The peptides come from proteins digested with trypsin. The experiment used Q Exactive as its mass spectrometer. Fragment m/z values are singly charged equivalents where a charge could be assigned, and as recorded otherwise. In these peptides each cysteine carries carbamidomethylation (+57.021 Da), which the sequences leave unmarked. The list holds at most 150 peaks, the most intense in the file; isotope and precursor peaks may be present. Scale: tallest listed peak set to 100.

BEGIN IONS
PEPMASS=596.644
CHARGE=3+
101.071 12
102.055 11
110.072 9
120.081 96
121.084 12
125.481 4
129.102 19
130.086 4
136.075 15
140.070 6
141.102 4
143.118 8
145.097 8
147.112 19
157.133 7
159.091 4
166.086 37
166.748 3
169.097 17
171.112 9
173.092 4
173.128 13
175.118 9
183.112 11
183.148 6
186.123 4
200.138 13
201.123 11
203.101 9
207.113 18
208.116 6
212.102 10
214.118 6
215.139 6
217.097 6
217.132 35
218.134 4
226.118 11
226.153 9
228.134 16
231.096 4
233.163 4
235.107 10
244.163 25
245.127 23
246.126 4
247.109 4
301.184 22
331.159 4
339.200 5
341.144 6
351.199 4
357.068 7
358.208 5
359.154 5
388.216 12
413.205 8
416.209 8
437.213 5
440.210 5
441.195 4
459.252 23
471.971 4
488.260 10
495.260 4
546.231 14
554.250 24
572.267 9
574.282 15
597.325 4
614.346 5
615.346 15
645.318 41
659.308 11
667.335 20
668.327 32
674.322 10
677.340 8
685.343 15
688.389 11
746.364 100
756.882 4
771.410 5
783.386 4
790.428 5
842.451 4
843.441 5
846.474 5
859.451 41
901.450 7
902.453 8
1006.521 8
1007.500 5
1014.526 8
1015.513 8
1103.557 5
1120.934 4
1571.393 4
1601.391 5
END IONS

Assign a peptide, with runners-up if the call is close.
QTEVNLPFITADASGPK (confident, 99%)

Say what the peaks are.
| m/z | ion |
|---|---|
| 147.112 | y1 |
| 244.163 | y2 |
| 301.184 | y3 |
| 388.216 | y4 |
| 459.252 | y5 |
| 574.282 | y6 |
| 645.318 | y7 |
| 746.364 | y8 |
| 859.451 | y9 |
| 1006.521 | y10 |
| 1103.557 | y11 |
| 359.154 | b3 |
| 572.267 | b5 |
| 685.343 | b6 |
| 129.102 | y1-H2O |
| 130.086 | y1-NH3 |
| 226.153 | y2-H2O |
| 212.102 | b2-H2O |
| 341.144 | b3-H2O |
| 440.210 | b4-H2O |
| 441.195 | b4-NH3 |
| 554.250 | b5-H2O |
| 667.335 | b6-H2O |
| 668.327 | b6-NH3 |
| 101.071 | a1 |
| 331.159 | a3 |
| 145.097 | int. TA-CO |
| 173.092 | int. TA |
| 186.123 | int. VN-CO |
| 200.138 | int. NL-CO |
| 203.101 | int. TE-CO |
| 214.118 | int. VN |
| 215.139 | int. IT |
| 217.132 | int. PF-CO |
| 228.134 | int. NL |
| 231.096 | int. TE |
| 245.127 | int. PF |
| 358.208 | int. LPF |
| 102.055 | imm(E) |
| 120.081 | imm(F) |
| 121.084 | imm(F) isotope |
| 218.134 | int. PF-CO isotope |

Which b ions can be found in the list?
b3, b5 and b6.

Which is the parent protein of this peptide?
Hsp70 family ATPase (DASC09_040250, A0AAV5QP65, Saccharomycopsis crataegensis), residues 298 to 314.

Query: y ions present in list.
y1, y2, y3, y4, y5, y6, y7, y8, y9, y10 and y11.

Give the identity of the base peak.
The ion at m/z 746.364 is y8, corresponding to the last 8 residues (TADASGPK), charge 1+.